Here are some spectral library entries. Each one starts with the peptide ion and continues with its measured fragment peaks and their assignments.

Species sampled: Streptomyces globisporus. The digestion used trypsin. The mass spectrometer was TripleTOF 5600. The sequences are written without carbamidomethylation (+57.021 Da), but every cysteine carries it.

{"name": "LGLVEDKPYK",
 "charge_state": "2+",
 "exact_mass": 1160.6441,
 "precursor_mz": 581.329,
 "moz": [86.097, 86.101, 86.105, 143.115, 171.108, 171.115, 185.169, 257.197, 257.209, 284.199, 284.205, 310.176, 407.216, 407.227, 407.240, 407.249, 439.739, 496.269, 496.285, 524.789, 524.800, 535.320, 650.344, 650.356, 761.375, 779.363, 779.384, 779.404, 779.418, 779.433, 860.468, 878.417, 878.441, 878.459, 878.479, 878.495, 1048.548, 1048.576, 1048.593, 1535.828],
 "ab": [100, 59, 28, 25, 17, 21, 29, 28, 21, 24, 18, 21, 37, 71, 37, 22, 19, 19, 22, 20, 19, 24, 17, 25, 21, 45, 98, 57, 26, 26, 18, 33, 45, 61, 51, 37, 43, 25, 25, 18],
 "ann": ["Imm-L/I", "", "", "", "", "b_2", "", "", "", "b_3", "", "y_2", "", "y_3", "", "", "y_7++", "y_8++", "", "y_9++", "", "y_4", "", "y_5", "y_6-H2O", "", "y_6", "", "", "", "y_7-H2O", "", "", "y_7", "", "", "", "y_9", "", ""]}
Match probability: 99%